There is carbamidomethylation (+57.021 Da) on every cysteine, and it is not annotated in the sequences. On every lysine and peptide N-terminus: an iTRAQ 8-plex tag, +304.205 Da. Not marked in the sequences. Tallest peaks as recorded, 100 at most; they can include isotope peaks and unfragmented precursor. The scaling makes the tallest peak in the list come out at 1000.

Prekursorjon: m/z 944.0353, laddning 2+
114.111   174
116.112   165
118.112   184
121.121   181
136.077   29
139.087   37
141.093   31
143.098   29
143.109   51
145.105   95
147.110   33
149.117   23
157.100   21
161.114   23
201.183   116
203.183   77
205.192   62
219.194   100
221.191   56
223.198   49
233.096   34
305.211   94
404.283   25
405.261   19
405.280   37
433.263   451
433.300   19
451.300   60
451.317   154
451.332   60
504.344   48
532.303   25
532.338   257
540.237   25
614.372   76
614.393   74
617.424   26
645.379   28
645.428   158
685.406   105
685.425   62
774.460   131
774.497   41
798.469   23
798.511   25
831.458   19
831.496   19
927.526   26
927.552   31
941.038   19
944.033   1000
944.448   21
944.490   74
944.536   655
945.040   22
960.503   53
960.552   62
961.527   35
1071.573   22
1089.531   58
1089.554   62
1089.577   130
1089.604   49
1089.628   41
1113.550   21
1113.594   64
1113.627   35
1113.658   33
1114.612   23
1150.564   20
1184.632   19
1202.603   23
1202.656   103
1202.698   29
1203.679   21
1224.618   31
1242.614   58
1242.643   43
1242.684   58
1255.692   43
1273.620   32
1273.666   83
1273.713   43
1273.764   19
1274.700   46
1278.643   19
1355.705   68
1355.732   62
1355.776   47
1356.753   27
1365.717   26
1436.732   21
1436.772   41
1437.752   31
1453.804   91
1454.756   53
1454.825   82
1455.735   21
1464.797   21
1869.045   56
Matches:
- QVLEGEEIAYK [near certain, 99%]
Modified residues: only the fixed ones
Elemental formula: C71[13C]14H139N19[15N]2O26
Calculated mass: 1886.0611 Da
Backbone bonds with an ion: 10 of 10
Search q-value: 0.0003
Protein match: Lamin B2 (LMNB2, A0ABI7YKX7)
Assigned peaks: 114.111 -> tag reporter | 116.112 -> tag reporter | 118.112 -> tag reporter | 121.121 -> tag reporter | 136.077 -> imm Y | 305.211 -> intact tag | 405.280 -> a1 | 433.263 -> b1 | 451.317 -> y1 | 504.344 -> a2 | 532.338 -> b2 | 614.372 -> y2 | 617.424 -> a3 | 645.428 -> b3 | 685.425 -> y3 | 774.460 -> b4 | 798.511 -> y4 | 831.496 -> b5 | 927.552 -> y5 | 944.033 -> precursor++ | 944.536 -> precursor++ M+1 | 945.040 -> precursor++ M+2 | 1071.573 -> b7-H2O | 1089.577 -> b7 | 1113.594 -> y7 | 1184.632 -> b8-H2O | 1202.656 -> b8 | 1224.618 -> y8-H2O | 1242.643 -> y8 | 1255.692 -> b9-H2O | 1273.713 -> b9 | 1355.732 -> y9 | 1436.772 -> b10 | 1437.752 -> y10-NH3 | 1454.825 -> y10

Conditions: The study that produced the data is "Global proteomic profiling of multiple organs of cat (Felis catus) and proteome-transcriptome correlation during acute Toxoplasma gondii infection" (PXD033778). Source species: Felis catus. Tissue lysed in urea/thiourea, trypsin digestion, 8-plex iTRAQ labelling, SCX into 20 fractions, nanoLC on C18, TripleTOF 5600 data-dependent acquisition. Experimental condition: time: 7 days post-infection. Peptides were generated by digestion with trypsin. Instrument | TripleTOF 5600.